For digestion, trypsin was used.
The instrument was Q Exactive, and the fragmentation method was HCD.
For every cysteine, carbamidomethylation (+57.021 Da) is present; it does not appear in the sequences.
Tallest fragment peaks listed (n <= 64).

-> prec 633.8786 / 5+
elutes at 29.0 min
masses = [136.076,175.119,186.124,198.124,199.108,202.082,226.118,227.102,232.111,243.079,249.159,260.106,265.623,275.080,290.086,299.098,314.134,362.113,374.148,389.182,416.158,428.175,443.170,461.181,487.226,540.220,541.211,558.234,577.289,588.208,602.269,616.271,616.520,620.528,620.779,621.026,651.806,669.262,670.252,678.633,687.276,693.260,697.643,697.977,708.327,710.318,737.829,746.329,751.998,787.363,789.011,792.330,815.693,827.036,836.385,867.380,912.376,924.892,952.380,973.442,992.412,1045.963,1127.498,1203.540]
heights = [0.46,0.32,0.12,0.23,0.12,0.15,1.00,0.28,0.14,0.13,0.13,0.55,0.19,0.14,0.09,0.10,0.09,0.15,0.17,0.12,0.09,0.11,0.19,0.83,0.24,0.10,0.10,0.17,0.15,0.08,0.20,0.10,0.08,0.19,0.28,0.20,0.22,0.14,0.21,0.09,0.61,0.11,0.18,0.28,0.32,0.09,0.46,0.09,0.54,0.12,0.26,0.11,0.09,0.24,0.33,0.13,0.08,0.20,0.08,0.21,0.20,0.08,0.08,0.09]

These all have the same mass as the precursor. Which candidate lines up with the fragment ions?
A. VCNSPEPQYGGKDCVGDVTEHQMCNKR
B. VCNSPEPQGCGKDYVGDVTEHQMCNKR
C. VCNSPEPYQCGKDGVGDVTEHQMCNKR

A
Ion matches (b and y): 24 for A, 20 for B and 19 for C.

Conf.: confident, 99%
Peak assignments:
226.118 → int. PQ
461.181 → b4
687.276 → b6
260.106 → b2
751.998 → y19³⁺
136.076 → Y immonium
737.829 → y12²⁺
836.385 → y6
175.119 → y1
708.327 → y5
697.977 → y18³⁺+i
227.102 → int. PE
827.036 → y21³⁺
487.226 → y7²⁺
198.124 → int. PQ-CO
651.806 → y10²⁺
670.252 → b6-NH3
973.442 → y7
602.269 → y9²⁺
924.892 → y15²⁺
443.170 → b4-H2O
697.643 → y18³⁺
558.234 → b5
374.148 → b3
362.113 → int. CNS
202.082 → int. NS
577.289 → y4
232.111 → a2
275.080 → int. CN
669.262 → b6-H2O
867.380 → y14²⁺
787.363 → y13²⁺
389.182 → int. PQY
199.108 → int. PE-CO
186.124 → int. GK
428.175 → int. NSPE
541.211 → b5-NH3
540.220 → b5-H2O
314.134 → int. SPE
1203.540 → y9
678.633 → y17³⁺
1045.963 → y18²⁺
1127.498 → y19²⁺